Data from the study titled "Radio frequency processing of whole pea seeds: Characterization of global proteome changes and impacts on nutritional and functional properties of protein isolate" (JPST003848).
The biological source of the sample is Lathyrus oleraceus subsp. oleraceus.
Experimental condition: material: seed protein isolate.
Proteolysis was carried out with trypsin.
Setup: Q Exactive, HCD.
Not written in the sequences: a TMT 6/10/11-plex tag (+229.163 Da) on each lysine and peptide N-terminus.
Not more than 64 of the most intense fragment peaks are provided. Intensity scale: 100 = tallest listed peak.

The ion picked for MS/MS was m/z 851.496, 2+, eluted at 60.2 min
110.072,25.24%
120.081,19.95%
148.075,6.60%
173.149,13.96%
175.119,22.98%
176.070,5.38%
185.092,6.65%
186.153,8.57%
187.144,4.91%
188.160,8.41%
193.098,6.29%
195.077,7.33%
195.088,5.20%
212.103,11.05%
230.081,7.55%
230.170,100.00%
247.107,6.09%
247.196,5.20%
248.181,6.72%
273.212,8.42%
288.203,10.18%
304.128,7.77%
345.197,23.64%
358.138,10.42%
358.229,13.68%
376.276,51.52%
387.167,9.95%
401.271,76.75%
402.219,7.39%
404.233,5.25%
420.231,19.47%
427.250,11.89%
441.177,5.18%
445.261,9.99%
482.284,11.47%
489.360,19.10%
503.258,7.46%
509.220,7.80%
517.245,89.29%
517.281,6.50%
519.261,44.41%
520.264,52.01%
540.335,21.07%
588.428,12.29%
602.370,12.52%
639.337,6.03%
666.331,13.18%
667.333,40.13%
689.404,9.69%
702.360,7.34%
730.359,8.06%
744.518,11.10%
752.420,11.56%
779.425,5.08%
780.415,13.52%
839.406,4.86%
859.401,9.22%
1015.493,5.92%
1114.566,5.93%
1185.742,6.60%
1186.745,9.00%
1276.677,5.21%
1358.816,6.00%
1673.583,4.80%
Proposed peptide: DGN[+0.9840]GGVEVGVVLK
Reliability: confident, 99%
Modifications: deamidation on N3 | Formula: C69[13C]8H130N16[15N]2O24 | Calculated monoisotopic mass: 1700.9714 Da | Matched intensity: 36% | Backbone bonds with an ion: 10 of 12 | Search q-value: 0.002 | Protein match: Uncharacterized protein (KIW84_036123, A0A9D4Y434) | Observed mass: 1700.977 Da
Fragment ions:
230.170 → cleaved tag
345.197 → b1
376.276 → y1
402.219 → b2
489.360 → y2
517.245 → b3
588.428 → y3
702.360 → a6
730.359 → b6
744.518 → y5
859.401 → b7
1015.493 → b9
1114.566 → b10
1185.742 → y10
1186.745 → y10 13C